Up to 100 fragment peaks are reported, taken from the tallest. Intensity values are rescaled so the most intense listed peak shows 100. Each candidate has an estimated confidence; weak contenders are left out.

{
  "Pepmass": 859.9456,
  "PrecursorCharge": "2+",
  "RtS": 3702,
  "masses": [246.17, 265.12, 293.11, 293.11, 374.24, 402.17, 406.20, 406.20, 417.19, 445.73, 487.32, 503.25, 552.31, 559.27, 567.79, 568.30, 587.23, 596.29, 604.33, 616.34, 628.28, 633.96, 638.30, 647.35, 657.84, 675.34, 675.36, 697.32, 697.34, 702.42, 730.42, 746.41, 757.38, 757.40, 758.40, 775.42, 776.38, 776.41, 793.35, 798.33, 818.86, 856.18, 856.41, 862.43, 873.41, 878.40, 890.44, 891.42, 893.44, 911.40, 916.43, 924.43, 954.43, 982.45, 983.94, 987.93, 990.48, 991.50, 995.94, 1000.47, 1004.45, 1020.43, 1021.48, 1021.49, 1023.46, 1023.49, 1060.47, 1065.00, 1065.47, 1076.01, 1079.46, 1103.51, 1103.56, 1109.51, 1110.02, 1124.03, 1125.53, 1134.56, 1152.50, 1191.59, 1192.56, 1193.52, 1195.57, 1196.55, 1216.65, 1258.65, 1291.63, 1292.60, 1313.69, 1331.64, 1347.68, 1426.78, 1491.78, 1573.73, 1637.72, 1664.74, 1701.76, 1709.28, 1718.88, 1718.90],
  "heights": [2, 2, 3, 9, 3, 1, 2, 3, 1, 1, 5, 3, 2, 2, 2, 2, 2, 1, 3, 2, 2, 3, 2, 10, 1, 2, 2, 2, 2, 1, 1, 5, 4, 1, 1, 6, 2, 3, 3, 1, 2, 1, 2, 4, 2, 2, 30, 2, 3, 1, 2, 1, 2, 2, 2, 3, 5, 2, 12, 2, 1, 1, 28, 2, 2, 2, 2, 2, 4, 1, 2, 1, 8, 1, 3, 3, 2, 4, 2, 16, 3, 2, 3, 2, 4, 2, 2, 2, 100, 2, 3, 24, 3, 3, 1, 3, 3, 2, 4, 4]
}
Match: YEIPIIEDAAEALGSK [99%]
Monoisotopic mass: 1717.8774 Da
Error: -0.5 ppm
Explained intensity: 39%
Cleavages seen: 8 of 15
Measured neutral mass: 1717.877 Da
Stretches of unproven order: Y1-E2, E7-D8, E11-K16
Assignments: 265.12 -> a2 | 293.11 -> b2 | 406.20 -> b3 | 503.25 -> b4 | 568.30 -> int. PIIED | 604.33 -> y6 | 616.34 -> b5 | 675.36 -> y7 | 746.41 -> y8 | 990.48 -> y10 | 1103.56 -> y11 | 1216.65 -> y12 | 1313.69 -> y13 | 1426.78 -> y14 | 1718.88 -> prec

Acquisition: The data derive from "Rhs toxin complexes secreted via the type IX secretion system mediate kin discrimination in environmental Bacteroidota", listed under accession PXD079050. The sample originates from Chryseobacterium nematophagum. Sample details: material: culture supernatant (secreted proteins); genotype: wild type; time: overnight culture; extract: TCA precipitation. Protein digestion was performed with trypsin. Data acquired on timsTOF HT.